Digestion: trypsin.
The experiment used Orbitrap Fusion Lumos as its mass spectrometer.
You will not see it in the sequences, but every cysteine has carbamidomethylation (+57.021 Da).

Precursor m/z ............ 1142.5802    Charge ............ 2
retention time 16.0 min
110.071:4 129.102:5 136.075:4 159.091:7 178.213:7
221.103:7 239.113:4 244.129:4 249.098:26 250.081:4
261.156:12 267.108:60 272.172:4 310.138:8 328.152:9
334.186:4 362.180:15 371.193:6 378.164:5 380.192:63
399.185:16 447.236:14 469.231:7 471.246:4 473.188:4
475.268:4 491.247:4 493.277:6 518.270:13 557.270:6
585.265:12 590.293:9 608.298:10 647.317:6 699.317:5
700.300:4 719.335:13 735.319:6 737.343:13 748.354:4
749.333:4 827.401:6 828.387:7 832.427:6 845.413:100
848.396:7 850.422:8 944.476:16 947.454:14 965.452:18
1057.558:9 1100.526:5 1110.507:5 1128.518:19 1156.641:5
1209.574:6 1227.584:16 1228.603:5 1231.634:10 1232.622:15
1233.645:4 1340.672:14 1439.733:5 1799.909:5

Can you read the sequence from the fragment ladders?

For precursor m/z 1142.5802 and charge 2+: neutral mass 2283.146 Da.

We read the y series from the C-terminus, starting from water plus a proton (19.018):
y2 261.156: +242.138 = a gap that fits E + L/I, or K + N (order open)
y3 447.236: +186.080 = W
y4 518.270: +71.034 = A
y5 647.317: +129.047 = E
y6 748.354: +101.037 = T
y7 845.413: +97.059 = P
y8 944.476: +99.063 = V
y9 1057.558: +113.082 = L/I
y10 1156.641: +99.083 = V
MH+ minus the last y ion: 1127.51 = a stretch that the mass alone does not identify

b series, reading in from the N-terminus, initial value a proton (1.007):
b2 267.108: +266.101 = a gap that fits E + H (order open)
b3 380.192: +113.084 = L/I
b4 493.277: +113.085 = L/I
b5 608.298: +115.021 = D
b6 737.343: +129.045 = E
b7 850.422: +113.079 = L/I
b8 965.452: +115.030 = D
b9 1128.518: +163.066 = Y
b10 1227.584: +99.066 = V
b11 1340.672: +113.088 = L/I
b12 1439.733: +99.061 = V

Putting the steps together: <gap 266.101>LLDELDYVLVPTEAW<gap 242.138>. This is not a full sequence. L = Leu or Ile.

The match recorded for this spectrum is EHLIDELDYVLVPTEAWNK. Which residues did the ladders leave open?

- EH: calculated 266.102, observed 266.101
- NK: calculated 242.138, observed 242.138
Calculated mass 2283.142 Da; observed 2283.146 Da.

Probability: 0.99
Ions assigned:
261.156  y2
447.236  y3
518.270  y4
647.317  y5
748.354  y6
845.413  y7
944.476  y8
1057.558  y9
1156.641  y10
267.108  b2
380.192  b3
493.277  b4
608.298  b5
737.343  b6
850.422  b7
965.452  b8
1128.518  b9
1227.584  b10
1340.672  b11
1439.733  b12
129.102  y1-H2O
244.129  y2-NH3
827.401  y7-H2O
828.387  y7-NH3
249.098  b2-H2O
362.180  b3-H2O
475.268  b4-H2O
590.293  b5-H2O
719.335  b6-H2O
832.427  b7-H2O
947.454  b8-H2O
1110.507  b9-H2O
1209.574  b10-H2O
239.113  a2
1100.526  a9
310.138  internal-PTE-H2O
328.152  internal-PTE
378.164  internal-DYV
399.185  internal-PTEA
471.246  internal-LIDE
473.188  internal-DELD
491.247  internal-LDYV
585.265  internal-PTEAW
110.071  imm. H
136.075  imm. Y
159.091  imm. W